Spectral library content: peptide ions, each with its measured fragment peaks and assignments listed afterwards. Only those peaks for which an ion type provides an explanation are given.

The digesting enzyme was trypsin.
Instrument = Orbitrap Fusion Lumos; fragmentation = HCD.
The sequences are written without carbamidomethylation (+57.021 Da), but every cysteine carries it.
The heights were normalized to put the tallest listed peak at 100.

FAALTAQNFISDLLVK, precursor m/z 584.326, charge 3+
147.112 ... 11 [y1]
191.116 ... 22 [a2]
201.122 ... 12 [int. IS]
219.111 ... 30 [b2]
243.108 ... 15 [int. QN]
246.179 ... 18 [y2]
290.148 ... 27 [b3]
316.149 ... 37 [int. ISD]
429.232 ... 30 [int. ISDL]
472.346 ... 21 [y4]
575.318 ... 17 [b6]
587.375 ... 19 [y5]
674.403 ... 100 [y6]
787.487 ... 93 [y7]
934.558 ... 18 [y8]
Chance of being right: 99%

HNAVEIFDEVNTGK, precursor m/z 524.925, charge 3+
147.112 ... 4 [y1]
204.133 ... 3 [y2]
245.076 ... 4 [int. DE]
250.644 ... 5 [y5-H2O^2+]
252.108 ... 9 [b2]
263.101 ... 4 [int. FD]
287.170 ... 3 [y3-H2O]
305.180 ... 14 [y3]
323.145 ... 6 [b3]
419.223 ... 11 [y4]
422.212 ... 11 [b4]
500.280 ... 100 [y5-H2O]
518.291 ... 9 [y5]
551.255 ... 35 [b5]
629.321 ... 4 [y6-H2O]
646.322 ... 3 [b6-H2O]
647.330 ... 11 [y6]
744.349 ... 3 [y7-H2O]
745.338 ... 3 [y7-NH3]
762.358 ... 27 [y7]
909.425 ... 12 [y8]
Chance of being right: 99%

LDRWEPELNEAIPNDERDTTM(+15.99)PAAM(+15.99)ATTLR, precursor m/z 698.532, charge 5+
175.118 ... 8 [y1]
215.138 ... 8 [int. TL]
226.081 ... 6 [int. NE-H2O]
227.101 ... 16 [int. EP]
244.092 ... 25 [int. NE]
315.129 ... 31 [int. NEA]
389.249 ... 7 [y3]
399.199 ... 11 [b6^2+]
428.212 ... 10 [int. LNEA]
463.720 ... 15 [b7^2+]
474.251 ... 27 [y9^2+]
490.296 ... 22 [y4]
520.262 ... 13 [b8^2+]
561.333 ... 38 [y5]
577.282 ... 12 [b9^2+]
583.269 ... 9 [int. PELNE]
587.251 ... 7 [int. DRWE]
633.294 ... 7 [b10-NH3^2+]
641.804 ... 31 [b10^2+]
644.370 ... 22 [y6-CH4SO]
668.811 ... 12 [b11-NH3^2+]
672.343 ... 9 [a5]
674.976 ... 13 [y18^3+]
677.322 ... 19 [b11^2+]
700.338 ... 71 [b5]
708.368 ... 34 [y6]
715.406 ... 53 [y7-CH4SO]
779.404 ... 70 [y7]
850.439 ... 9 [y8]
883.495 ... 27 [y9-CH4SO]
898.437 ... 13 [a7]
926.433 ... 100 [b7]
931.430 ... 7 [y17-CH4SO^2+]
947.493 ... 42 [y9]
963.434 ... 9 [y17^2+]
979.960 ... 55 [y18-CH4SO^2+]
1011.960 ... 51 [y18^2+]
1039.515 ... 42 [b8]
1153.556 ... 11 [b9]
1336.613 ... 17 [b11-NH3]
1353.636 ... 25 [b11]
1466.720 ... 12 [b12]
Chance of being right: 99%

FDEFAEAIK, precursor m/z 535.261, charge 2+
102.054 ... 16 [immonium E]
120.080 ... 100 [immonium F]
129.101 ... 39 [y1-H2O]
130.085 ... 16 [y1-NH3]
147.112 ... 42 [y1]
201.086 ... 12 [int. AE]
217.080 ... 17 [int. DE-CO]
235.106 ... 48 [a2]
245.075 ... 14 [int. DE]
260.195 ... 18 [y2]
263.101 ... 48 [b2]
272.123 ... 19 [int. AEA]
331.232 ... 16 [y3]
348.153 ... 10 [int. EFA]
392.143 ... 21 [b3]
419.190 ... 11 [int. FAEA]
460.273 ... 12 [y4]
477.195 ... 10 [int. EFAE]
531.311 ... 39 [y5]
678.378 ... 39 [y6]
789.408 ... 15 [y7-H2O]
807.420 ... 51 [y7]
922.445 ... 52 [y8]
Chance of being right: 99%

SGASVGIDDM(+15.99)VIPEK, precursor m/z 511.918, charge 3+
129.101 ... 28 [y1-H2O]
130.085 ... 13 [y1-NH3]
145.060 ... 14 [b2]
147.112 ... 19 [y1]
187.107 ... 9 [y3^2+]
216.097 ... 8 [b3]
258.144 ... 18 [y2-H2O]
276.154 ... 16 [y2]
285.118 ... 12 [b4-H2O]
373.207 ... 100 [y3]
486.290 ... 17 [y4]
585.358 ... 8 [y5]
962.443 ... 8 [y8]
Chance of being right: 99%